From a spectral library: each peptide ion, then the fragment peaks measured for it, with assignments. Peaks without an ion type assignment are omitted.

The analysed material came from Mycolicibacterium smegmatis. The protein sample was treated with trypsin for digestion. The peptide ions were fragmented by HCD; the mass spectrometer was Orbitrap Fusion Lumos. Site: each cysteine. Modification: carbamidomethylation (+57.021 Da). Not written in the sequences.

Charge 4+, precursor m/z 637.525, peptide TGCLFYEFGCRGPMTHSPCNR
159.076 23 b2
175.118 10 y1
246.126 31 int CL-CO
273.626 11 y4++
274.121 18 int CL
283.143 31 int FY-CO
311.139 11 int FY
319.106 59 b3
385.669 17 y6++
546.243 60 y4
559.576 18 y14+++
633.272 42 y5
656.944 46 y16+++
657.279 77 y16+++ M+1
705.967 100 y17+++
743.661 50 y18+++
765.326 38 y13++
816.014 16 y20+++
894.875 22 y15-NH3++
903.380 79 y15++
984.911 65 y16++
1058.445 29 y17++
1058.945 42 y17++ M+1
Chance of being right: 99%

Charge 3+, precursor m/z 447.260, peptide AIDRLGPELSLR
157.133 40 a2
175.118 11 y1
488.316 18 y4
520.811 26 y9++
569.320 13 y10-H2O++
578.324 100 y10++
617.358 10 y5
626.358 11 b6
634.864 18 y11++
714.409 4 y6
852.448 6 b8
Chance of being right: 99%

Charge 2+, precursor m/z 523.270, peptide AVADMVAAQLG
101.071 19 imm. Q
143.117 100 a2
171.112 61 b2
189.122 93 y2
200.102 30 int AQ
242.149 18 b3
271.139 14 int AAQ
299.170 20 y3-H2O
313.186 14 int AQL
318.110 19 int ADM
357.175 21 b4
417.179 40 int VADM
460.218 17 a5
488.215 72 b5
587.282 37 b6
658.318 54 b7
729.359 21 b8
Chance of being right: 99%

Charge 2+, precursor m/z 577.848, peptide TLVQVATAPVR
187.143 66 a2
215.138 78 b2
228.133 31 int VQ
314.207 21 b3
371.239 22 y3
412.242 24 y8-H2O++
541.332 12 b5
543.322 28 y5
614.359 100 y6
841.485 71 y8
940.554 23 y9
Chance of being right: 99%